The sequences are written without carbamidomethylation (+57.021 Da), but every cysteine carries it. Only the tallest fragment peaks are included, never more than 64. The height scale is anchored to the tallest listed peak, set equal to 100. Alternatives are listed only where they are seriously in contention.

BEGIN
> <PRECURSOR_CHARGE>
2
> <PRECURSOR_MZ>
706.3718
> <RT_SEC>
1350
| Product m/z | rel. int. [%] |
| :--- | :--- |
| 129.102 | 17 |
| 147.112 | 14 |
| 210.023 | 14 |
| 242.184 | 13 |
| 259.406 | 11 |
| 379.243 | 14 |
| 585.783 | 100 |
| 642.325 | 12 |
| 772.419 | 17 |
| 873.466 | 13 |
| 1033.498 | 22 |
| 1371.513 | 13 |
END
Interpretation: LKHCTPDSNIVK, 90%
Mods: only the fixed ones; Mass error: +0.1 ppm; Intensity explained: 81%; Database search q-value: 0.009; Protein match: E3 ubiquitin-protein ligase SMURF2 (SMURF2, Q9HAU4)
Interpreted peaks: 129.102 [y1-H2O]; 147.112 [y1]; 242.184 [b2]; 379.243 [b3]; 585.783 [y10^2]; 772.419 [y7]; 873.466 [y8]; 1033.498 [y9]

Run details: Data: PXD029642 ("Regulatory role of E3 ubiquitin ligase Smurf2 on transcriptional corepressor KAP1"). The sample is from Homo sapiens. Recorded for this sample: strain: HEK293T; material: cells; genotype: FLAG-KAP1 overexpression. The peptides result from digestion with trypsin. Mass spectrometer: Q Exactive. Fragmentation method: HCD.